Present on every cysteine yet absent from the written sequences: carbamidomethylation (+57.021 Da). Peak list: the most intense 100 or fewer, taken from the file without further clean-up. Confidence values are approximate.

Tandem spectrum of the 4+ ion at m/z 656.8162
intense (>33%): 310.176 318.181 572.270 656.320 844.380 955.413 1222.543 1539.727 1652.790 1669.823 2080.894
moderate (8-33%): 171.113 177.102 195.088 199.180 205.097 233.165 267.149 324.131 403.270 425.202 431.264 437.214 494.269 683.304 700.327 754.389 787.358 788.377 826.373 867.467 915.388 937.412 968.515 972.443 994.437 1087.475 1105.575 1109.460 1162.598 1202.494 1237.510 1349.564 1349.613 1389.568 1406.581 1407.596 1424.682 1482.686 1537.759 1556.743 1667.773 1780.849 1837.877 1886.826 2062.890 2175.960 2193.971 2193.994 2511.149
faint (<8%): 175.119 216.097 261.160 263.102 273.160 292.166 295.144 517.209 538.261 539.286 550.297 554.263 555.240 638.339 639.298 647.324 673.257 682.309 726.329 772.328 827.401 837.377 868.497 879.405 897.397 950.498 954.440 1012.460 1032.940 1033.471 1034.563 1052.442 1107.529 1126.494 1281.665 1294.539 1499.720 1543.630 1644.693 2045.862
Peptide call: IGFIIGHEITHGFDDQGSQFDYK
Confidence: confident
Runners-up: n/a
Monoisotopic mass: 2623.2343 Da
Bonds covered: 20 of 22
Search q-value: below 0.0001
Source protein: Peptidase M13 N-terminal domain-containing protein (g.34088, A0A1B6F4Q7)
Location: 529-551
Peaks accounted for: 171.113 [b2], 177.102 [internal GF-CO], 195.088 [internal GH], 205.097 [internal GF], 216.097 [internal SQ], 233.165 [internal FI-CO], 261.160 [internal FI], 263.102 [internal FD], 292.166 [y2-H2O], 310.176 [y2], 318.181 [b3], 324.131 [internal GHE], 403.270 [a4], 425.202 [y3], 431.264 [b4], 437.214 [internal IGHE], 554.263 [y4-H2O], 555.240 [y4-NH3], 572.270 [y4], 638.339 [b12++], 682.309 [y5-H2O], 683.304 [y5-NH3], 700.327 [y5], 772.328 [y13++], 787.358 [y6], 826.373 [y7-H2O], 844.380 [y7], 867.467 [b8], 879.405 [y15++], 954.440 [y8-H2O], 955.413 [y8-NH3], 972.443 [y8], 1087.475 [y9], 1202.494 [y10], 1349.564 [y11], 1389.568 [y12-NH3], 1406.581 [y12], 1407.596 [y12 isotope], 1537.759 [b14], 1543.630 [y13], 1644.693 [y14], 1652.790 [b15], 1780.849 [b16], 1837.877 [b17], 1886.826 [y16], 2062.890 [y18-H2O], 2080.894 [y18], 2175.960 [y19-H2O], 2193.994 [y19], 2511.149 [y22]

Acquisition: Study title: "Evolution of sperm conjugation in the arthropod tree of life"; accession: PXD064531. Sample details: organism: Cuerna striata; material: spermatostyles (pooled from several males); extract: SDS-PAGE gel slice, in-gel tryptic digest; fraction: gel slice 2. Proteins were cut into peptides with trypsin. MS/MS acquired on Orbitrap Fusion Lumos.